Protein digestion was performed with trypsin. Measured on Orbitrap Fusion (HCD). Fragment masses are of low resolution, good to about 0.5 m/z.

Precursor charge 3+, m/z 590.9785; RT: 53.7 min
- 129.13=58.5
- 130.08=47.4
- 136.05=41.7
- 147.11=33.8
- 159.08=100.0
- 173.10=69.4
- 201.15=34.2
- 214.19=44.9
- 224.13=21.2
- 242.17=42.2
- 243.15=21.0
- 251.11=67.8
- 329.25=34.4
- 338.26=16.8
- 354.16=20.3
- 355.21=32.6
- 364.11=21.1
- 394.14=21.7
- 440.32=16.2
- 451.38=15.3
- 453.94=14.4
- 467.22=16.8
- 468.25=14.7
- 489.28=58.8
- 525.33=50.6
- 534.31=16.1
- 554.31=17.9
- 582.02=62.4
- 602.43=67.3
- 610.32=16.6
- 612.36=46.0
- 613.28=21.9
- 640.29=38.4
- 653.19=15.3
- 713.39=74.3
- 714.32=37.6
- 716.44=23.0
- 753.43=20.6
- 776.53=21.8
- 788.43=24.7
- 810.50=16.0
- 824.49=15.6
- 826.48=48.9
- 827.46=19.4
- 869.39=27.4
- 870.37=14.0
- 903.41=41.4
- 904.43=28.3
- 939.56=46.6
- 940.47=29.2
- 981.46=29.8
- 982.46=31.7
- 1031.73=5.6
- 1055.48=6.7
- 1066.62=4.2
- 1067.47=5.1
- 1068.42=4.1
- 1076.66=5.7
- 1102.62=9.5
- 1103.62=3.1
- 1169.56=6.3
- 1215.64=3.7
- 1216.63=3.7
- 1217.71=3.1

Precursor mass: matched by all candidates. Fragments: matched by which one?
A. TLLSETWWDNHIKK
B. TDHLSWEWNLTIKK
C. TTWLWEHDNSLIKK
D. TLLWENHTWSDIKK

Answer: B

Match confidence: secure, 99%
Peak identities:
- 129.13: y1-18
- 147.11: y1
- 159.08: imm(W)
- 354.16: b3
- 467.22: b4
- 489.28: y4
- 554.31: b5
- 602.43: y5
- 653.19: y10^2
- 716.44: y6
- 869.39: b7
- 870.37: b7+i
- 1031.73: y8
- 1055.48: b8
- 1169.56: b9